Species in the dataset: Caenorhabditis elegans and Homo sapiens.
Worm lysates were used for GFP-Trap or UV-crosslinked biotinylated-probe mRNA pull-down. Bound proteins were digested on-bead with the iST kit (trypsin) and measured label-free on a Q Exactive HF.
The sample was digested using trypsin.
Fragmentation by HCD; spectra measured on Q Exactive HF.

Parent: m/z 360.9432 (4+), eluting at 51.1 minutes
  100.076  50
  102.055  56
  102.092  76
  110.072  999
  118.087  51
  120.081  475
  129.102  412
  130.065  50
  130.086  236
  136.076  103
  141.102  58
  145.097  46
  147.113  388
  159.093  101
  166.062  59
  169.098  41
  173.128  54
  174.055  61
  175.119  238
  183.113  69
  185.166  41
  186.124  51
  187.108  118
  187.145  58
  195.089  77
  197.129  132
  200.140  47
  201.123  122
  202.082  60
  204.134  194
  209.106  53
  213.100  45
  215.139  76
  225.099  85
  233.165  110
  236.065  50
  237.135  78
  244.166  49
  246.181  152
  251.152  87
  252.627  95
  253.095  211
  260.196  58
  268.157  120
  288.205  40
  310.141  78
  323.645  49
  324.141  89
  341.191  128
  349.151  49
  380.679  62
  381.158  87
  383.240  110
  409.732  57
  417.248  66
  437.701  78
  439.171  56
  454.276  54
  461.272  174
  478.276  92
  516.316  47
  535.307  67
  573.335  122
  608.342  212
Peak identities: 110.072 (imm. H), 129.102 (y1-H2O), 130.086 (y1-NH3), 147.113 (y1), 159.093 (imm. W), 186.124 (y2-H2O), 187.108 (y2-NH3), 201.123 (a2), 204.134 (y2), 341.191 (y3), 380.679 (b6++), 409.732 (y7++), 437.701 (b7++), 439.171 (int. DHW), 454.276 (y4), 478.276 (int. HNLL)
Rank 1: LDHWAHNLLHGK
Chance of being right: 0.99
PTMs: none
Chemical formula: C66H97N21O16
Matched intensity: 42%
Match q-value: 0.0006
Protein match: carnitine O-palmitoyltransferase (cpt-1, Q9U2F2)
Residues: 437-448
Protein's organism: Caenorhabditis elegans
Measured neutral mass: 1439.744 Da